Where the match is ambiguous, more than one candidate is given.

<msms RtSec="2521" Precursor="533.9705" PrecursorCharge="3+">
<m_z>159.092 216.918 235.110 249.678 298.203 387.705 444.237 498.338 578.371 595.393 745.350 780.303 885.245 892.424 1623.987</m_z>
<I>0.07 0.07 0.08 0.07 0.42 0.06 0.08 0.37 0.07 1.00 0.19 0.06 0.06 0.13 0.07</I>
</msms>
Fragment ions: y4 = 498.34, y4++ = 249.68, y5 = 595.39, y5++ = 298.20, b4 = 444.24, b6 = 745.35, b7 = 892.42, y5-NH3 = 578.37, imm. W = 159.09
Top candidate: SKEVWDFLPPIIR 90%
Modifications: none | Molecular formula: C77H118N18O19 | Precursor error: +4.7 ppm | Explained intensity: 86%

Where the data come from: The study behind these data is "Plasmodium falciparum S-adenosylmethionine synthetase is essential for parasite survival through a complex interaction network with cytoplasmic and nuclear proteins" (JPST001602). Protein cleavage by trypsin. The fragmentation method was HCD.